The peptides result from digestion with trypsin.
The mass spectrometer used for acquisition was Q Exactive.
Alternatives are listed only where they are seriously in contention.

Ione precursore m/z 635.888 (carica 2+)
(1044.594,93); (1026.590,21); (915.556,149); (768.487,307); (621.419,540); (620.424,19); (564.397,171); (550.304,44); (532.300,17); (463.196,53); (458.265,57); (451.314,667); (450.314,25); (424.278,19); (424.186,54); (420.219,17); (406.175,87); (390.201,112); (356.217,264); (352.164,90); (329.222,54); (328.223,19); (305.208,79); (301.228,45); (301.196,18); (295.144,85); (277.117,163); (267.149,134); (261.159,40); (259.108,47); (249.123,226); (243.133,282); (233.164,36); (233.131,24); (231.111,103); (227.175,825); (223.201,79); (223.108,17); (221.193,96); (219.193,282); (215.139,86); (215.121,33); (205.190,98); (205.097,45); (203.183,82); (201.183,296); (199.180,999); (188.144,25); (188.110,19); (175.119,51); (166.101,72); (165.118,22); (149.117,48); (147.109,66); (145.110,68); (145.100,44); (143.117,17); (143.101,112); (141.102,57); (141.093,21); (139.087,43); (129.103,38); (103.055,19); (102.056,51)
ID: ILEFFGLK(+304.21), 99%
PTMs: an iTRAQ 8-plex tag on K8; Formula: C56[13C]7H99N12[15N]O14; Calculated monoisotopic mass: 1269.7640 Da; Explained intensity: 71%; Bonds covered: 6 of 7; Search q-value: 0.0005; Order not fixed by the main ion series: none
Peak assignments:
(1044.594,93) = y_6; (1026.590,21) = y_6-H2O; (915.556,149) = y_5; (768.487,307) = y_4; (621.419,540) = y_3; (620.424,19) = n/a; (564.397,171) = y_2; (550.304,44) = n/a; (532.300,17) = n/a; (463.196,53) = n/a; (458.265,57) = n/a; (451.314,667) = y_1; (450.314,25) = n/a; (424.278,19) = n/a; (424.186,54) = internal EFF; (420.219,17) = n/a; (406.175,87) = internal EFF-H2O; (390.201,112) = internal LEF; (356.217,264) = b_3; (352.164,90) = internal FFG; (329.222,54) = n/a; (328.223,19) = a_3; (305.208,79) = cleaved tag; (301.228,45) = n/a; (301.196,18) = n/a; (295.144,85) = internal FF; (277.117,163) = internal EF; (267.149,134) = internal FF-CO; (261.159,40) = n/a; (259.108,47) = internal EF-H2O; (249.123,226) = internal EF-CO; (243.133,282) = internal LE; (233.164,36) = n/a; (233.131,24) = n/a; (231.111,103) = n/a; (227.175,825) = b_2; (223.201,79) = n/a; (223.108,17) = n/a; (221.193,96) = n/a; (219.193,282) = n/a; (215.139,86) = internal LE-CO; (215.121,33) = n/a; (205.190,98) = n/a; (205.097,45) = internal FG; (203.183,82) = n/a; (201.183,296) = n/a; (199.180,999) = a_2; (188.144,25) = n/a; (188.110,19) = n/a; (175.119,51) = n/a; (166.101,72) = n/a; (165.118,22) = n/a; (149.117,48) = n/a; (147.109,66) = n/a; (145.110,68) = n/a; (145.100,44) = n/a; (143.117,17) = n/a; (143.101,112) = n/a; (141.102,57) = n/a; (141.093,21) = n/a; (139.087,43) = n/a; (129.103,38) = n/a; (103.055,19) = n/a; (102.056,51) = imm E